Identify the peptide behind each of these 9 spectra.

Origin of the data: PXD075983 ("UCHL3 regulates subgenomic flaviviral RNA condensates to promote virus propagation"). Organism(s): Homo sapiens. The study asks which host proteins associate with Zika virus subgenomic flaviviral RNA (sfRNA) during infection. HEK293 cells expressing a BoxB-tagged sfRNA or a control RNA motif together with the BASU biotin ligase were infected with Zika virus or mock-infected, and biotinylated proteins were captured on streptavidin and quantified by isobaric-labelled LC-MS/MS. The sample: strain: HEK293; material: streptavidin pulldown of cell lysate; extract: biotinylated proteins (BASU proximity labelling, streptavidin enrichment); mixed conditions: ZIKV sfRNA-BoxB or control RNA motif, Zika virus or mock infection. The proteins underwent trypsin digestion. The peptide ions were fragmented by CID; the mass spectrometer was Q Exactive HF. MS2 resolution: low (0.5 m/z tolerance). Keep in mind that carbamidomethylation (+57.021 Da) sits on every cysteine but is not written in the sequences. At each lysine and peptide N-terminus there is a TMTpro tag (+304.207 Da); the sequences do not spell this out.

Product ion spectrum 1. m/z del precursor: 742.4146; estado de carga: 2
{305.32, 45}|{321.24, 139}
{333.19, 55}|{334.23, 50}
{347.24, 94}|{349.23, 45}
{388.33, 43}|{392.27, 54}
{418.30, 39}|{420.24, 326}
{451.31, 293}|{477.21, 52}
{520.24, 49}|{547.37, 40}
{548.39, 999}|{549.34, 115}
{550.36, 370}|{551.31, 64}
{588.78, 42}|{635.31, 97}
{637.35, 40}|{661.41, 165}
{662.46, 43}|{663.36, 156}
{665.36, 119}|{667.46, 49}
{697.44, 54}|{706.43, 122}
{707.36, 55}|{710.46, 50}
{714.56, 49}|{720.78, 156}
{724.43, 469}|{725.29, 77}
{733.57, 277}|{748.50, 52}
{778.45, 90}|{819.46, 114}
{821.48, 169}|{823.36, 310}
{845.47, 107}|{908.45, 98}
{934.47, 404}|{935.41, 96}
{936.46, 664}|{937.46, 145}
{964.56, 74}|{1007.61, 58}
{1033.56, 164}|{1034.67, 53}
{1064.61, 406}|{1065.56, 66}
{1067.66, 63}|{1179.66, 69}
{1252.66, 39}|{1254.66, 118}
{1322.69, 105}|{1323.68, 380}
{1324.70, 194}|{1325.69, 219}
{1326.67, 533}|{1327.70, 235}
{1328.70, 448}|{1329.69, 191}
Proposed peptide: DGWCLPK
Estimated confidence: almost certain
Error: -0.2 ppm
Species: Homo sapiens
Neutral mass: 1482.815 Da
Annotated peaks: y1 (451.31), y2 (548.39), y3 (661.41), y4 (821.48), y5 (1007.61), y6 (1064.61), b1 (420.24), b2 (477.21), b3 (663.36), b4 (823.36), b5 (936.46), b6 (1033.56), a1 (392.27), a3 (635.31), a5 (908.45), parent-H2O++ (733.57), y2 iso1 (549.34), y3 iso1 (662.46), b5 iso1 (937.46), b6 iso1 (1034.67), y6 iso1 (1065.56)

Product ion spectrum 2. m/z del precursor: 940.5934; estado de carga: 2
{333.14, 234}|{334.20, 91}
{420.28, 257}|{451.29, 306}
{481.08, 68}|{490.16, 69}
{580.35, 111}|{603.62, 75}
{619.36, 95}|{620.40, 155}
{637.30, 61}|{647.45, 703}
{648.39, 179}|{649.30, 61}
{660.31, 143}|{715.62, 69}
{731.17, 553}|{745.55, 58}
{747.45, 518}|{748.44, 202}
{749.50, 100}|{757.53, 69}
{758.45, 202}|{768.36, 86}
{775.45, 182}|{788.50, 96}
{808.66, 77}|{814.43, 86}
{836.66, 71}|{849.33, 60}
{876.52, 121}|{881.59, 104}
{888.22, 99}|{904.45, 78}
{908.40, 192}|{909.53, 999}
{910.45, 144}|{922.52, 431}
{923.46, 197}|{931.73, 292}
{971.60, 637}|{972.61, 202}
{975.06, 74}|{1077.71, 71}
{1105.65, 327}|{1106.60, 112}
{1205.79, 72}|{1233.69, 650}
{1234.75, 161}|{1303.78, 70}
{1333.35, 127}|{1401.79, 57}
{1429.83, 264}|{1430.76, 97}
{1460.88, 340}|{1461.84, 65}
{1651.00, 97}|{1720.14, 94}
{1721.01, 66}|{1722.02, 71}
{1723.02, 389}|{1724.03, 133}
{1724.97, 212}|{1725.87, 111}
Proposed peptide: DGKPVQPVK
Estimated confidence: almost certain
Error: +0.5 ppm
Species: Homo sapiens
Neutral mass: 1879.172 Da
Annotated peaks: y1 (451.29), y3 (647.45), y4 (775.45), y6 (971.60), y8 (1460.88), y8++ (731.17), b1 (420.28), b3 (909.53), b5 (1105.65), b6 (1233.69), b8 (1429.83), b8++ (715.62), y4-H2O (757.53), y4-NH3 (758.45), a3 (881.59), a5 (1077.71), a6 (1205.79), a8 (1401.79), parent-H2O++ (931.73), y3 iso1 (648.39), b3 iso1 (910.45), y6 iso1 (972.61), b5 iso1 (1106.60), b6 iso1 (1234.75), b8 iso1 (1430.76), y8 iso1 (1461.84)

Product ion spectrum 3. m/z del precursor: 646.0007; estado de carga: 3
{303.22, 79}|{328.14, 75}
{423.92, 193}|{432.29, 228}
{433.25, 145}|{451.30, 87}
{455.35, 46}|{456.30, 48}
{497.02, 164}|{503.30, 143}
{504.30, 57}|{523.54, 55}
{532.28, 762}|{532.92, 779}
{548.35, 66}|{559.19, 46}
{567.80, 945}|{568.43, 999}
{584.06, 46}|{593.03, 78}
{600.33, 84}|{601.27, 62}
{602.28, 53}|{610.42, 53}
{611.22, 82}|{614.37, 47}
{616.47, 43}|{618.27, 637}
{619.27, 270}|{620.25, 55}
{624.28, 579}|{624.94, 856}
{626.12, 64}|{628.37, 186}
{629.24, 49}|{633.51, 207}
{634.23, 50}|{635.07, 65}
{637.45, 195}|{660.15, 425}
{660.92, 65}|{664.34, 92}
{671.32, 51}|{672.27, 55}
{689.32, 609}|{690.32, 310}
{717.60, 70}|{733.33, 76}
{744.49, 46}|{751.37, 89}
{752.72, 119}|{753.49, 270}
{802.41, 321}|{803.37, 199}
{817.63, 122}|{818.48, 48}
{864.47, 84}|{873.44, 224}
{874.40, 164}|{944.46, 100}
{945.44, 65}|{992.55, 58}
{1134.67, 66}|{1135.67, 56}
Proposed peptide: QCASLQAAIADAEQR
Estimated confidence: almost certain
Error: -0.1 ppm
Species: Homo sapiens
Neutral mass: 1934.980 Da
Annotated peaks: y2 (303.22), y3 (432.29), y4 (503.30), y5 (618.27), y6 (689.32), y7 (802.41), y8 (873.44), y9 (944.46), b3 (664.34), b4 (751.37), b5 (864.47), b6 (992.55), b7++ (532.28), b8 (1134.67), b8++ (567.80), b9++ (624.28), b10++ (660.15), b11++ (717.60), b13++ (817.63), y5-H2O (600.33), y6-H2O (671.32), b4-H2O (733.33), y14++ or b12++ (752.72), y4 iso1 (504.30), y5 iso1 (619.27), y6 iso1 (690.32), y7 iso1 (803.37), y9 iso1 (945.44), b8 iso1 (1135.67)

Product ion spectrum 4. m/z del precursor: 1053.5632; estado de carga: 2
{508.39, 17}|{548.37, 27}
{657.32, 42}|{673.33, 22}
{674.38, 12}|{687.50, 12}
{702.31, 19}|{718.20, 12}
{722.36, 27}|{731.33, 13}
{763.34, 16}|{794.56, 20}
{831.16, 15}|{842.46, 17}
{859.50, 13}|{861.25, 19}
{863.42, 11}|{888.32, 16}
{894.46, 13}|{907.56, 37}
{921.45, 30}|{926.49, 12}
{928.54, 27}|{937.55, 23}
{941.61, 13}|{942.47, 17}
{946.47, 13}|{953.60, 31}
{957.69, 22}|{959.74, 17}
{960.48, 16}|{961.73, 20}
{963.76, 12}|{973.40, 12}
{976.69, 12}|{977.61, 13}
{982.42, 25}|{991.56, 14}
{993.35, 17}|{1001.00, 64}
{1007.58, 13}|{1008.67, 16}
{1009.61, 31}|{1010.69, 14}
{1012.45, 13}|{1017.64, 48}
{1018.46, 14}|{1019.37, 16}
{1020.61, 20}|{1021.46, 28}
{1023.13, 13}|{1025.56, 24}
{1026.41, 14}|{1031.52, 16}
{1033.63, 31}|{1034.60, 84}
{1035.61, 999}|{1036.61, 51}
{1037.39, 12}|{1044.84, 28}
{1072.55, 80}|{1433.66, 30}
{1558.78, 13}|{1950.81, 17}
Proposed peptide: QDSSQAIPLVVESCIR
Estimated confidence: highly likely
Error: +0.3 ppm
Species: Homo sapiens
Neutral mass: 2105.112 Da
Annotated peaks: y6 (763.34), y9 (1072.55), b2 (548.37), b4 (722.36), b6 (921.45), b7 (1034.60), b7-NH3 (1017.64), b7-NH3 iso1 (1018.46)

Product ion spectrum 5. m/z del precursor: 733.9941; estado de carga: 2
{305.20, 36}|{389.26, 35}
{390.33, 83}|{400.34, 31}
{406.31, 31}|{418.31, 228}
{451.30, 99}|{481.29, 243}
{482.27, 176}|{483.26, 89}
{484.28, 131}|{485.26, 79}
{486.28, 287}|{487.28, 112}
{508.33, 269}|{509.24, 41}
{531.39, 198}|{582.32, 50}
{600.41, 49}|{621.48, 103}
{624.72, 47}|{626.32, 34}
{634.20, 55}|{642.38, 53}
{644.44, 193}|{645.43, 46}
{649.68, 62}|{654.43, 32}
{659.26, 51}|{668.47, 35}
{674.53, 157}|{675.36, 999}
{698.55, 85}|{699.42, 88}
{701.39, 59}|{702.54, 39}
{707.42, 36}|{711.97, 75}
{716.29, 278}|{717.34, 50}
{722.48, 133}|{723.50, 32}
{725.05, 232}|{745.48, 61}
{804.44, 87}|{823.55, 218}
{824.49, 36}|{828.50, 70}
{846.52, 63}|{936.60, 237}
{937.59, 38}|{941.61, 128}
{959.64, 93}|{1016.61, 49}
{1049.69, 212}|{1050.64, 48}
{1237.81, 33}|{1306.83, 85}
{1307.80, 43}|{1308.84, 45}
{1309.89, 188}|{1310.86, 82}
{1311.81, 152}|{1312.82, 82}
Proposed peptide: LILTTLGK
Estimated confidence: almost certain
Error: +0.5 ppm
Species: Homo sapiens
Neutral mass: 1465.974 Da
Annotated peaks: y1 (451.30), y2 (508.33), y3 (621.48), y4 (722.48), y5 (823.55), y6 (936.60), y7 (1049.69), b1 (418.31), b2 (531.39), b3 (644.44), b4 (745.48), b5 (846.52), b6 (959.64), b7 (1016.61), b3-H2O (626.32), b5-H2O (828.50), b6-H2O (941.61), a1 (390.33), parent-H2O++ (725.05), y2 iso1 (509.24), b3 iso1 (645.43), y4 iso1 (723.50), y5 iso1 (824.49), y6 iso1 (937.59), y7 iso1 (1050.64)

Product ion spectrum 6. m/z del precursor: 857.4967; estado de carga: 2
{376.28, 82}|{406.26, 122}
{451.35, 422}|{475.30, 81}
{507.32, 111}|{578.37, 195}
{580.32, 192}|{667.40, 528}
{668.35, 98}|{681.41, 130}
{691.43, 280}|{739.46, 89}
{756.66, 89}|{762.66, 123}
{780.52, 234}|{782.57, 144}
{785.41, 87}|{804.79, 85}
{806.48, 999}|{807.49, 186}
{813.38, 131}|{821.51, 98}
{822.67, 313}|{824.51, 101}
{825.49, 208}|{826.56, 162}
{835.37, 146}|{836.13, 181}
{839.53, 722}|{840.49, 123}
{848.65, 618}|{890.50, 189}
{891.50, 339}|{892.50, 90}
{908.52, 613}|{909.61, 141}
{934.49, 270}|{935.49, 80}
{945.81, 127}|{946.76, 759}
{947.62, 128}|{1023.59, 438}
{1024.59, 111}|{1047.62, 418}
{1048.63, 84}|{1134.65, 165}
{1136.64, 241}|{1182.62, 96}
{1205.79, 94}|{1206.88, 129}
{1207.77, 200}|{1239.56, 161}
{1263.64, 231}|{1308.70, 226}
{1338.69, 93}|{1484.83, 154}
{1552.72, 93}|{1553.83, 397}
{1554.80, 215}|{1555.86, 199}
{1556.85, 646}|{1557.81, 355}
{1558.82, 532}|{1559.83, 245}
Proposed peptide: TTALDQLSEK
Estimated confidence: almost certain
Error: -1.0 ppm
Species: Homo sapiens
Neutral mass: 1712.979 Da
Annotated peaks: y1 (451.35), y2 (580.32), y3 (667.40), y4 (780.52), y5 (908.52), y6 (1023.59), y7 (1136.64), y8 (1207.77), y9 (1308.70), b1 (406.26), b2 (507.32), b3 (578.37), b4 (691.43), b5 (806.48), b6 (934.49), b7 (1047.62), b8 (1134.65), b9 (1263.64), y5-H2O (890.50), y5-NH3 (891.50), parent-H2O++ (848.65), y3 iso1 (668.35), b5 iso1 (807.49), y5-NH3 iso1 (892.50), y5 iso1 (909.61), b6 iso1 (935.49), y6 iso1 (1024.59), b7 iso1 (1048.63)

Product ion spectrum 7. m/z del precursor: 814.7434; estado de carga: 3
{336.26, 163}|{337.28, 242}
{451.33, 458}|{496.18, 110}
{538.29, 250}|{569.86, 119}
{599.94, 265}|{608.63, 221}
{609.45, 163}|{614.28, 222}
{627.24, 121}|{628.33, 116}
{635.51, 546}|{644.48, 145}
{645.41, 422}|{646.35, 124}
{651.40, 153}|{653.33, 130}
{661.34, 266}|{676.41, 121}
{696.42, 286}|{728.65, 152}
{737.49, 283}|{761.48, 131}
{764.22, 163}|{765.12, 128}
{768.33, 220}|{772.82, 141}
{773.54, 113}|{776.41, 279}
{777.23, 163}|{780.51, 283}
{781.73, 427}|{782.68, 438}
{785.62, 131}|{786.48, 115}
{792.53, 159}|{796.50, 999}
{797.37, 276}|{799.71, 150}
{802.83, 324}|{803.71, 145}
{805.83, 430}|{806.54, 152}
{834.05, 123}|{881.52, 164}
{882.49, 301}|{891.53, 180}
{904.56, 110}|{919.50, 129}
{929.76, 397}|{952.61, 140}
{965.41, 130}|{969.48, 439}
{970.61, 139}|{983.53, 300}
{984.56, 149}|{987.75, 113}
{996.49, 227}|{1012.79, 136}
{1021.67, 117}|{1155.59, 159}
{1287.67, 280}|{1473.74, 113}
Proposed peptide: WAVDPQNTAWSNDDSK
Estimated confidence: almost certain
Error: -1.0 ppm
Species: Homo sapiens
Neutral mass: 2441.208 Da
Annotated peaks: y1 (451.33), y2 (538.29), y3 (653.33), y4 (768.33), y5 (882.49), y6 (969.48), y7 (1155.59), y8++ (614.28), y11++ (785.62), y12++ (834.05), y13++ (891.53), b3 (661.34), b4 (776.41), b9 (1287.67), b9++ (644.48), b10 (1473.74), b10++ (737.49), b15++ (996.49), b6-H2O (983.53), b8-H2O++ (599.94), b9-H2O++ (635.51), b4 iso1 (777.23), y6 iso1 (970.61), b6-H2O iso1 (984.56)

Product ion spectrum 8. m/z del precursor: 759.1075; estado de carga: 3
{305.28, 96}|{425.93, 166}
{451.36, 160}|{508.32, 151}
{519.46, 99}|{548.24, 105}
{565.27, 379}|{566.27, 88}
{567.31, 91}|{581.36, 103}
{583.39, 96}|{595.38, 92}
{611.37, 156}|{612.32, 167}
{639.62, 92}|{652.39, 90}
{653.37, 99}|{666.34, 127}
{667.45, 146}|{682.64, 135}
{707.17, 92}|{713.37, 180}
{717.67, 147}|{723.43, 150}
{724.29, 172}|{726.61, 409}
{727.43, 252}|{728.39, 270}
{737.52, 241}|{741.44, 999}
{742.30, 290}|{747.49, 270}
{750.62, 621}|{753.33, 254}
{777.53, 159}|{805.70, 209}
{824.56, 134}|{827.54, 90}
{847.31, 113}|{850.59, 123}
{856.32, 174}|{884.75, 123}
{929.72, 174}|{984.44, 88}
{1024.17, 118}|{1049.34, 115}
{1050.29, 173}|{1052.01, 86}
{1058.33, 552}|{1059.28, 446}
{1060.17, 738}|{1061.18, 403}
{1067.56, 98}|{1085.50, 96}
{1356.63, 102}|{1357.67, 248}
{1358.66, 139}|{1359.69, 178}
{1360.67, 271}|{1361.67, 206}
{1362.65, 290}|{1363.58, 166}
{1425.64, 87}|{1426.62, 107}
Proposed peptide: IKPENSSSASTGGK
Estimated confidence: almost certain
Error: +0.2 ppm
Species: Homo sapiens
Neutral mass: 2274.301 Da
Annotated peaks: y1 (451.36), y2 (508.32), y3 (565.27), y4 (666.34), y6 (824.56), y9 (1085.50), y12 (1425.64), y12++ (713.37), b2 (850.59), b2++ (425.93), b6++ (639.62), b8++ (726.61), b10++ (805.70), b11++ (856.32), b12++ (884.75), y3-NH3 (548.24), y13++ or b3-H2O (929.72), y3 iso1 (566.27)

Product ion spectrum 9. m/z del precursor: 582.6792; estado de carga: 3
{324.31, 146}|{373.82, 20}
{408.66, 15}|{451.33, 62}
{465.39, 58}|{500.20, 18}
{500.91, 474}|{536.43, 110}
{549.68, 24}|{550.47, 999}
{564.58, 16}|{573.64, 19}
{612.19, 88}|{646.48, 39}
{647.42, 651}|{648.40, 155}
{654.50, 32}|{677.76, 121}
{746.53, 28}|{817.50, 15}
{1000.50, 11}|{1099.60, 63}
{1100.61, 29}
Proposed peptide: HCDVLAVPVK
Estimated confidence: almost certain
Error: +0.2 ppm
Species: Homo sapiens
Neutral mass: 1745.016 Da
Annotated peaks: y1 (451.33), y3 (647.42), y3++ (324.31), y4 (746.53), y4++ (373.82), y5 (817.50), b5++ (465.39), b6 (1000.50), b6++ (500.91), b7 (1099.60), y2 or b7++ (550.47), b7 iso1 (1100.61)